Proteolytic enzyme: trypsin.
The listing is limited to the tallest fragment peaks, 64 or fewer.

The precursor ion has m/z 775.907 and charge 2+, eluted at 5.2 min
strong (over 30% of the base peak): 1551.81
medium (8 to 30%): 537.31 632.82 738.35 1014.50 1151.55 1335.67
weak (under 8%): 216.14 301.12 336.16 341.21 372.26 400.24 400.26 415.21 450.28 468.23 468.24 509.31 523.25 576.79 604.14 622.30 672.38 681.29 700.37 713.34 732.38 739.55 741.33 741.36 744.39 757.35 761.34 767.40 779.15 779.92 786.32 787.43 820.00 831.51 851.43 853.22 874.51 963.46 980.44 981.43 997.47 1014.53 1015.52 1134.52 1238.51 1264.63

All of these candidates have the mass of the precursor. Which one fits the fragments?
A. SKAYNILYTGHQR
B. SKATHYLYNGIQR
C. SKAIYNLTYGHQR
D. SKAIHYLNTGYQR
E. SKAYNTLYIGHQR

Answer: D
Matching the b and y ions to the spectrum gives 5 for A, 5 for B, 7 for C, 13 for D and 5 for E.

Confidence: secure
Explained peaks: y(9) 1151.55, y(6) 738.35, y(10)^2 632.82, y(8) 1014.50, b(5) 537.31, y(11) 1335.67, b(4) 400.26, precursor-NH3^2 767.40, y(7) 851.43, b(2) 216.14, y(12)^2 732.38, y(9)-NH3 1134.52, y(4) 523.25, a(5) 509.31, y(8)-NH3 997.47, y(10) 1264.63, a(6) 672.38, a(4) 372.26, b(6) 700.37